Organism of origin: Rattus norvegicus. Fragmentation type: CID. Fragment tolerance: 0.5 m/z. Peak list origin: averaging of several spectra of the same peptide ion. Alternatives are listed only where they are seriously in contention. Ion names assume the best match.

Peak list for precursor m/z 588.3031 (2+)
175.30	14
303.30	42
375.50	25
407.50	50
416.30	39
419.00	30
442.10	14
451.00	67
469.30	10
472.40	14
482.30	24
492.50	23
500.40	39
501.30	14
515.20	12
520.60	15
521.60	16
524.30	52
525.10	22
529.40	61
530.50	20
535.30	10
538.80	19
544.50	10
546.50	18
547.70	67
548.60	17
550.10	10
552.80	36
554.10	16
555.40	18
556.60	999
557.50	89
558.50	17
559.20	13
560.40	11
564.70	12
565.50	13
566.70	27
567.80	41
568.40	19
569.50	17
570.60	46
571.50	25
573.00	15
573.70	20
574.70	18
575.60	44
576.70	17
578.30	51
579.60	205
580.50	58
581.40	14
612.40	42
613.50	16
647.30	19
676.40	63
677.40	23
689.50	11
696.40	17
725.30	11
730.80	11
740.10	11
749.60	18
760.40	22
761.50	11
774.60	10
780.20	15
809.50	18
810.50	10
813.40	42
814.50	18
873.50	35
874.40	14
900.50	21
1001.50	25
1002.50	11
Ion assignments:
303.30,y2
416.30,y3
529.40,y4
676.40,y5
813.40,y6
900.50,y7
524.30,y8++
552.80,y9++
500.40,b5
760.40,b7
873.50,b8
1001.50,b9
482.30,b5-H2O
579.60,prec-H2O++
501.30,b5 isotope
530.50,y4 isotope
677.40,y5 isotope
761.50,b7 isotope
814.50,y6 isotope
874.40,b8 isotope
1002.50,b9 isotope
Best candidate: AGFSHM(ox)LIQR (prob. 0.99)
Chemical formula: C51H82N16O14S | Monoisotopic mass: 1174.5917 Da | Intensity explained: 27% | Cleavages seen: 9 of 9 | Organism: Rattus norvegicus | Order not fixed by the main ion series: none